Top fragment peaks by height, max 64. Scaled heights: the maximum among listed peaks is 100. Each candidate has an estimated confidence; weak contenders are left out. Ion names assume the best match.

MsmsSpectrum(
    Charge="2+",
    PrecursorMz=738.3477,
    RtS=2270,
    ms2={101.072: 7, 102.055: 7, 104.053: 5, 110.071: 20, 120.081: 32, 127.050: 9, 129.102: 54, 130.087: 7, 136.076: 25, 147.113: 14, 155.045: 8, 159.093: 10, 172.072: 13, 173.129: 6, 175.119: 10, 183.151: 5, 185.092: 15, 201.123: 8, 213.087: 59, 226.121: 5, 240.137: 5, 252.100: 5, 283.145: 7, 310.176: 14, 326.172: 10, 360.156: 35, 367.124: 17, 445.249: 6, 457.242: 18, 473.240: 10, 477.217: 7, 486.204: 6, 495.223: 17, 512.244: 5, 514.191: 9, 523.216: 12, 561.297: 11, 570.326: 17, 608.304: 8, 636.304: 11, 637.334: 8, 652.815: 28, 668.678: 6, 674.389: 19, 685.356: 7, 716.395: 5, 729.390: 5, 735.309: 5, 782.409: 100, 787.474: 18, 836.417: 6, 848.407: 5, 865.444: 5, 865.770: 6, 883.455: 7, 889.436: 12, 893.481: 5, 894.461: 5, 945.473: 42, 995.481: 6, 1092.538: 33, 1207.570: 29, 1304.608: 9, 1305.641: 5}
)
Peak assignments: 147.11: y1 | 310.18: y2 | 457.24: y3 | 570.33: y4 | 685.36: y5 | 782.41: y6 | 945.47: y7 | 473.24: y7(2+) | 1092.54: y8 | 1207.57: y9 | 1304.61: y10 | 652.82: y10(2+) | 172.07: b2 | 129.10: y1-H2O | 130.09: y1-NH3 | 155.05: b2-NH3 | 252.10: b3-NH3 | 367.12: b4-NH3 | 514.19: b5-NH3 | 185.09: PD-CO internal | 213.09: PD internal | 326.17: PDI internal | 360.16: PDF internal | 523.22: PDFY internal | 636.30: PDIFY internal | 120.08: Imm-F | 136.08: Imm-Y
Proposed peptide: GNPDFYPDIFYK, 99%
PTMs: none
Theoretical neutral mass: 1474.6769 Da
Precursor error: +2.7 ppm
Matched intensity: 69%
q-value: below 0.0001
Protein match: Putative lipoprotein (Amuc_2001, B2UP41)
Organism: Akkermansia muciniphila
Neutral mass: 1474.681 Da

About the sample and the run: Organism of origin: Akkermansia muciniphila ATCC BAA-835. Conditions of this sample: strain: MucT (ATCC BAA-835); material: cells; medium: basal medium; treatment: vehicle control; time: 12 h. The sample was digested using trypsin. Data were collected with HCD fragmentation on Orbitrap Exploris 480.